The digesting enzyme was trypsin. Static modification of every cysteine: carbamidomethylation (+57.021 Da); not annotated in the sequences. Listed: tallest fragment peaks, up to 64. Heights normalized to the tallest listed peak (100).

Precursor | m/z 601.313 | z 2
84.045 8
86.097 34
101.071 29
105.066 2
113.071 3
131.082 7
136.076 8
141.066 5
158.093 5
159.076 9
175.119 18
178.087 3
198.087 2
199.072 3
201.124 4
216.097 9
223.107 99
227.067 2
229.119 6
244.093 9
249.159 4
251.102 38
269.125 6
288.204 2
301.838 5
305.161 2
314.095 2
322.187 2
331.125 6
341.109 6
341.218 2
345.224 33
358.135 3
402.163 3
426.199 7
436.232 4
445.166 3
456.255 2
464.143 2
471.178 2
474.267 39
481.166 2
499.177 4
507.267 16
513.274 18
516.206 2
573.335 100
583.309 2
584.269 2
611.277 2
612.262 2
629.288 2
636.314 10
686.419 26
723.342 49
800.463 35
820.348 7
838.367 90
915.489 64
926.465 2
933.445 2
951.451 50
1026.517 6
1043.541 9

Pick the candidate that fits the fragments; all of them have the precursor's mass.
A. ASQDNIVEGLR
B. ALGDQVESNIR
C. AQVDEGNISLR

Choice A (ASQDNIVEGLR).

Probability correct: 99%
Ion assignments: {"y1": 175.119, "y2": 288.204, "y3": 345.224, "y4": 474.267, "y5": 573.335, "y6": 686.419, "y7": 800.463, "y8": 915.489, "y9": 1043.541, "b2": 159.076, "b4": 402.163, "b5": 516.206, "b6": 629.288, "y1-NH3": 158.093, "y4-H2O": 456.255, "y9-NH3": 1026.517, "y9-H2O++": 513.274, "b2-H2O": 141.066, "b3-H2O": 269.125, "b5-NH3": 499.177, "b6-H2O": 611.277, "b6-NH3": 612.262, "a2": 131.082, "internal SQ-H2O": 198.087, "internal VE-CO": 201.124, "internal SQ": 216.097, "internal VE": 229.119, "internal QD": 244.093, "internal SQD": 331.125, "internal QDN": 358.135, "internal SQDN": 445.166, "imm E-H2O": 84.045, "imm L/I": 86.097, "imm Q": 101.071}